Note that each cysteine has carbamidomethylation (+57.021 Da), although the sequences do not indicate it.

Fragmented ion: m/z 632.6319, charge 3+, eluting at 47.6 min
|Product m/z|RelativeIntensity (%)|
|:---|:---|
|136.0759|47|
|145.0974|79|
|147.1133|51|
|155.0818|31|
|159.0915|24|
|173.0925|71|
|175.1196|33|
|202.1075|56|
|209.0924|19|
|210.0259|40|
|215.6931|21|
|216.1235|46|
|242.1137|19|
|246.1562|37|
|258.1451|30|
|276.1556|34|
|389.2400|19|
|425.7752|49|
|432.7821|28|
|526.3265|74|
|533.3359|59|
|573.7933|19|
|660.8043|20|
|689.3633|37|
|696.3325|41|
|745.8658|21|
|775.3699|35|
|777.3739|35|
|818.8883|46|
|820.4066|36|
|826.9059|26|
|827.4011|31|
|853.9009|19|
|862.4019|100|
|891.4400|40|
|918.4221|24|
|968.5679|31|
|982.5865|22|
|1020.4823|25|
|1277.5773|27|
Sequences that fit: {"ATSSGSKEQEAMNWLEK": "very strong, 99%"}
Mods: none; Elemental formula: C79H126N22O30S; Monoisotopic mass: 1894.8731 Da; Bonds covered: 11 of 16; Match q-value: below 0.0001; Protein: Proteasome subunit alpha type (Esi_0188_0013, D7FPB2); Position in protein: 165-181
Assigned peaks: a2 at 145.0974; y1 at 147.1133; b2-H2O at 155.0818; Imm-W at 159.0915; b2 at 173.0925; b3-H2O at 242.1137; y2-H2O at 258.1451; y2 at 276.1556; y3 at 389.2400; y5 at 689.3633; y13++ at 775.3699; y14++ at 818.8883; y6 at 820.4066; y15++ at 862.4019; y7 at 891.4400; y8 at 1020.4823; y10 at 1277.5773

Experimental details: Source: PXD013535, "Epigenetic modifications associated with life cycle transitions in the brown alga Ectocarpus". Taxon: Ectocarpus siliculosus. Sample conditions: strain: Ec32; material: histones from isolated nuclei; extract: acid-extracted histones, SDS-PAGE gel band, protease digest. Protease used: trypsin. For these measurements the instrument was Q Exactive HF-X and fragmentation was done by HCD.